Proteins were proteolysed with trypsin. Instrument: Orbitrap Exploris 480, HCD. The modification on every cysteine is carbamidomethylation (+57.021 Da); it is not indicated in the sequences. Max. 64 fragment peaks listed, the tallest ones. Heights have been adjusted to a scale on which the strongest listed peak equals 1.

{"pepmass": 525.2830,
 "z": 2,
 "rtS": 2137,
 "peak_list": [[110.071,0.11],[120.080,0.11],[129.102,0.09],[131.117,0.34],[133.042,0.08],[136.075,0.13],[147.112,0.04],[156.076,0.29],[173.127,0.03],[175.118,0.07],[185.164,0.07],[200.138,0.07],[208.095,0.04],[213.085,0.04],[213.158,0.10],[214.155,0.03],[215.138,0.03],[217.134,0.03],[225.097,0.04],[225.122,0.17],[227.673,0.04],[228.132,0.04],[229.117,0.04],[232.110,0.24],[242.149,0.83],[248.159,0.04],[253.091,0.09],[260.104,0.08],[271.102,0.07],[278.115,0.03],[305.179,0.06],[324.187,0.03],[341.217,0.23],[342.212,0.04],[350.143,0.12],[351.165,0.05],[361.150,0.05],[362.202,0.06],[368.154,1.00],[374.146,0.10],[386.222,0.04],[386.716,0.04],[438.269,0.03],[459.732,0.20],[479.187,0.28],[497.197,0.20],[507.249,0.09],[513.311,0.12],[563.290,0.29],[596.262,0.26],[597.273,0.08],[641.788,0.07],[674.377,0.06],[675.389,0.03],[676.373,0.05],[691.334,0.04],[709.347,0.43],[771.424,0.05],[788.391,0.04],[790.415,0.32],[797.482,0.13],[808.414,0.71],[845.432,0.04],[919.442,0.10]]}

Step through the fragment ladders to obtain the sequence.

The precursor has m/z 525.2830 and charge 2+, which gives a neutral mass of 1048.551 Da.

y-ion series, C-terminus onward, starting at 19.018 (water plus a proton):
y1 156.076: +137.058 = H
y2 271.102: +115.026 = D
y3 368.154: +97.052 = P
y4 497.197: +129.043 = E
y5 596.262: +99.065 = V
y6 709.347: +113.085 = L/I
y7 808.414: +99.067 = V
Last y -> MH+ (whole peptide): 241.14 = a gap that could be L/I + Q

Reading the b ions from the N-terminus, with a proton (1.007) as the start:
b2 242.149: +241.142 = a gap that could be L/I + Q
b3 341.217: +99.068 = V

Reading, N- to C-terminus: <241.142>VLVEPDH (unresolved stretches are given as masses). Any L could be I.

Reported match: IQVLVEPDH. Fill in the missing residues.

The gap of 241.142 is IQ, calculated 241.143.
Total: 1048.555 Da calculated, 1048.551 Da from the precursor.

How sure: 99%
Ion assignments:
mz,ion
368.15,y3
242.15,b2
808.41,y7
709.35,y6
156.08,y1
479.19,y4-H2O
596.26,y5
341.22,b3
497.20,y4
459.73,y8-H2O^2
225.12,b2-NH3
350.14,y3-H2O
110.07,immonium H
919.44,y8-NH3
213.16,int. VL
253.09,y2-H2O
185.16,int. VL-CO
200.14,int. QV-CO
271.10,y2
228.13,int. QV
229.12,int. VE
691.33,y6-H2O
213.09,int. PD
214.16,a2
324.19,b3-NH3